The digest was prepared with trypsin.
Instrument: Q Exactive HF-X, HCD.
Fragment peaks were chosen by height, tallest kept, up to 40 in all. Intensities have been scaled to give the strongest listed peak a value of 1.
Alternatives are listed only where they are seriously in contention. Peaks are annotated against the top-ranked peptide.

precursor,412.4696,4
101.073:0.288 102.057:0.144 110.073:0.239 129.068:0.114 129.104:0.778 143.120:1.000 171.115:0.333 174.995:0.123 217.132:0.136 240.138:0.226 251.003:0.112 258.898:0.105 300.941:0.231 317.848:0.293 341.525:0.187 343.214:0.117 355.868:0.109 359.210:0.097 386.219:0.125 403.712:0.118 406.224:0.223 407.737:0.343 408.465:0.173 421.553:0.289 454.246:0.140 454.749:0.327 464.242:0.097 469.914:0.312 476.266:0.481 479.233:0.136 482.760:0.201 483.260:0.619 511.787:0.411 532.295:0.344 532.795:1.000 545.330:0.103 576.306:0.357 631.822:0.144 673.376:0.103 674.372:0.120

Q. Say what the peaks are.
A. 359.210 [y3 +PSR] | 343.214 [y6^2 +AVR] | 407.737 [y7^2 +E] | 476.266 [y8^2 +H] | 317.848 [y8^3] | 511.787 [y9^2 +A] | 341.525 [y9^3] | 576.306 [y10^2 +E] | 469.914 [y13^3 +GAQ] | 240.138 [b2 +(-17.03)-QK] | 631.822 [y11-17^2] | 479.233 [b5-17] | 101.073 [Imm-Q] | 102.057 [Imm-E] | 110.073 [Imm-H]

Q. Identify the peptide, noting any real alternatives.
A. (-17.03)-QKGAQEAHEAVRPSR
Match probability: 99%

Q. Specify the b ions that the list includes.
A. b2.

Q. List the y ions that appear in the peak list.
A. y3, y6, y7, y8, y9, y10 and y13.